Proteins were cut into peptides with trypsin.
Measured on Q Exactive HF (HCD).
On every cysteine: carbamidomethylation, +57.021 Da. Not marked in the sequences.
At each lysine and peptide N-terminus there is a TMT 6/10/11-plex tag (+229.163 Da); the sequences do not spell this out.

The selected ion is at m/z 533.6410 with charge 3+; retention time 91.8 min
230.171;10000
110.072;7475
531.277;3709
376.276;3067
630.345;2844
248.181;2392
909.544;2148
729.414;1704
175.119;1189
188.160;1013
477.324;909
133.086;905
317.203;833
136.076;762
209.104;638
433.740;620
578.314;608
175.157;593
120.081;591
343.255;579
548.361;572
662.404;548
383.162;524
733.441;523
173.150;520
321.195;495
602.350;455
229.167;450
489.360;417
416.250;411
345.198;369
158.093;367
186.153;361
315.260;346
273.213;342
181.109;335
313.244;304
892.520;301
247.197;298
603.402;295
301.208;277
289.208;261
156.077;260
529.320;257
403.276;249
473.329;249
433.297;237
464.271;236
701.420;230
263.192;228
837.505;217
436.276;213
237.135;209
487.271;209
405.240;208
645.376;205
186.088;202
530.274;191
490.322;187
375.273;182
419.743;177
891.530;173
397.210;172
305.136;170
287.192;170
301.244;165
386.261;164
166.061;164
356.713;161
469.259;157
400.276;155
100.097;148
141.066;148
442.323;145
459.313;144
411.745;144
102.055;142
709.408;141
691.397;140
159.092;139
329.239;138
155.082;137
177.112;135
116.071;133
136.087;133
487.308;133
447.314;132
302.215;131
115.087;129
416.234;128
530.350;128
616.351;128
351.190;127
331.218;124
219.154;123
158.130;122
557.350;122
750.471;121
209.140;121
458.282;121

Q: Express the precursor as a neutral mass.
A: Take the m/z, subtract 1.00728, multiply what remains by 3, and you get 1597.901 Da.

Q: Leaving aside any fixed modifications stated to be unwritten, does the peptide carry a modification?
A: No, none to report.

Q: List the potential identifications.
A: WDVVHANATK
Estimated confidence: confident, 99%
Close rivals: none in contention

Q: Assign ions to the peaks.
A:
110.072: Imm-H
159.092: Imm-W
230.171: tag ion
376.276: y1
416.250: b1
433.740: b5++
459.313: y2-H2O
469.259: b6++
477.324: y2
530.350: y3-H2O
531.277: b2
548.361: y3
602.350: a3
630.345: b3
645.376: y4-NH3
662.404: y4
701.420: a4
729.414: b4
733.441: y5

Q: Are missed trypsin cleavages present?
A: No missed sites.

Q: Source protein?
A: 2-dehydro-3-deoxyphosphogluconate aldolase (EMIHUDRAFT_435466, R1ELP3), residues 208 to 217.

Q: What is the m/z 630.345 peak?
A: You are looking at b3 at m/z 630.345, which corresponds to the first 3 residues (WDV), charge 1+.

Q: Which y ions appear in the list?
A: y1, y2, y3, y4 and y5.